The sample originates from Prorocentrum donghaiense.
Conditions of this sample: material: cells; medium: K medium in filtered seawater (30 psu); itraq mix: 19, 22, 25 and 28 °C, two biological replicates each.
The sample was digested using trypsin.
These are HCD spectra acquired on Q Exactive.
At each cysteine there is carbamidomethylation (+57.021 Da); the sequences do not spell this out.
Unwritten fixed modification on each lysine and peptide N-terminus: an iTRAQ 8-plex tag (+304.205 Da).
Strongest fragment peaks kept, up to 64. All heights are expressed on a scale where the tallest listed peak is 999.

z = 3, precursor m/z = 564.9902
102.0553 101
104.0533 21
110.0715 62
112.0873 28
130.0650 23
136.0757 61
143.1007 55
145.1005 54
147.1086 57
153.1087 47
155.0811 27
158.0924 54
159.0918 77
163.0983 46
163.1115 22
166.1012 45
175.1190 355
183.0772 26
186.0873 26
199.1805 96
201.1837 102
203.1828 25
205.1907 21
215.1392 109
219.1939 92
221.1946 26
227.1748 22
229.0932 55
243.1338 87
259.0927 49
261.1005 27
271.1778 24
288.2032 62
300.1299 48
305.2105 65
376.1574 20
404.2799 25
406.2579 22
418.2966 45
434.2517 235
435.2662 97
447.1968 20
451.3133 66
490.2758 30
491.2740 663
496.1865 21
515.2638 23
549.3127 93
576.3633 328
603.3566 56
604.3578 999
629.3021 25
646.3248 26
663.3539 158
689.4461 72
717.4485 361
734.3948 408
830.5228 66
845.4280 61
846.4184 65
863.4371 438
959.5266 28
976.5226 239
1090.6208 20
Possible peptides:
1. EGLILEANNFLR (prob. 99%)
Modifications: only the fixed ones
Monoisotopic mass: 1691.9513 Da
Precursor mass error: -1.5 ppm
Explained intensity: 81%
Backbone bonds with an ion: 11 of 11
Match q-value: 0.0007
Observed mass: 1691.949 Da
Residues the ladder does not order: none
Annotated peaks: 102.0553 [Imm-E]; 112.0873 [Imm-R-NH3]; 158.0924 [y1-NH3]; 175.1190 [y1]; 186.0873 [internal-AN]; 199.1805 [internal-LI-CO]; 215.1392 [internal-LE-CO]; 227.1748 [internal-LI]; 229.0932 [internal-NN]; 243.1338 [internal-LE]; 271.1778 [y2-NH3]; 288.2032 [y2]; 300.1299 [internal-ANN]; 305.2105 [cleaved tag]; 376.1574 [internal-NNF]; 406.2579 [a1]; 434.2517 [b1]; 435.2662 [y3]; 447.1968 [internal-ANNF]; 491.2740 [b2]; 549.3127 [y4]; 576.3633 [a3]; 604.3578 [b3]; 646.3248 [y5-NH3]; 663.3539 [y5]; 689.4461 [a4]; 717.4485 [b4]; 734.3948 [y6]; 830.5228 [b5]; 845.4280 [y7-H2O]; 846.4184 [y7-NH3]; 863.4371 [y7]; 976.5226 [y8]